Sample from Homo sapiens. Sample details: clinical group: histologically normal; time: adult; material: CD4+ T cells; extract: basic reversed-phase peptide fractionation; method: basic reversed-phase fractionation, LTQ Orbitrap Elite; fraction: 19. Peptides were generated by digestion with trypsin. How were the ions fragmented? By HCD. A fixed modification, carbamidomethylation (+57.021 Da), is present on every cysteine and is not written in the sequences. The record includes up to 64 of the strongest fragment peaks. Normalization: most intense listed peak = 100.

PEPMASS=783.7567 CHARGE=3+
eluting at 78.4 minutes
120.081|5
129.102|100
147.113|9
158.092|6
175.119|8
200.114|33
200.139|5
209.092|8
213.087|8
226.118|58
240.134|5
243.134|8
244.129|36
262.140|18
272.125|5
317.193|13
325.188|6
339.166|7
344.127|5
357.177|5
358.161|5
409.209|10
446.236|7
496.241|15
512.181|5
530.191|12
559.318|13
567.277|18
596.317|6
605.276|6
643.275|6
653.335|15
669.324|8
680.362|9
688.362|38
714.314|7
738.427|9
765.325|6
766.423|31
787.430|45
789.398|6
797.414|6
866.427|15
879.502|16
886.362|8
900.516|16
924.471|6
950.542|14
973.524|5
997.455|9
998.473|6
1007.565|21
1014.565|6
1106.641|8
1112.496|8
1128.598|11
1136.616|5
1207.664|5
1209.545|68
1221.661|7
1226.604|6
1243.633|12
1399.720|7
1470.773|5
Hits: {"[+43.0058]-RPGLEGLLAGVDNNLVELEAAR": "firm, 99%"}
Elemental formula: C100H169N31O34; Error: +1.5 ppm; Measured neutral mass: 2348.248 Da; Residues the ladder does not order: P2-E5
Peak labels:
120.081|5 = unknown
129.102|100 = unknown
147.113|9 = unknown
158.092|6 = y1-NH3
175.119|8 = y1
200.114|33 = b1
200.139|5 = unknown
209.092|8 = unknown
213.087|8 = unknown
226.118|58 = unknown
240.134|5 = unknown
243.134|8 = unknown
244.129|36 = unknown
262.140|18 = unknown
272.125|5 = int GVD
317.193|13 = y3
325.188|6 = unknown
339.166|7 = unknown
344.127|5 = unknown
357.177|5 = int GLEG
358.161|5 = unknown
409.209|10 = unknown
446.236|7 = y4
496.241|15 = unknown
512.181|5 = unknown
530.191|12 = unknown
559.318|13 = y5
567.277|18 = unknown
596.317|6 = b5
605.276|6 = unknown
643.275|6 = unknown
653.335|15 = b6
669.324|8 = unknown
680.362|9 = unknown
688.362|38 = y6
714.314|7 = unknown
738.427|9 = a7
765.325|6 = unknown
766.423|31 = b7
787.430|45 = y7
789.398|6 = unknown
797.414|6 = unknown
866.427|15 = unknown
879.502|16 = b8
886.362|8 = unknown
900.516|16 = y8
924.471|6 = unknown
950.542|14 = b9
973.524|5 = unknown
997.455|9 = unknown
998.473|6 = unknown
1007.565|21 = b10
1014.565|6 = y9
1106.641|8 = b11
1112.496|8 = unknown
1128.598|11 = y10
1136.616|5 = unknown
1207.664|5 = unknown
1209.545|68 = unknown
1221.661|7 = b12
1226.604|6 = y11-NH3
1243.633|12 = y11
1399.720|7 = y13
1470.773|5 = y14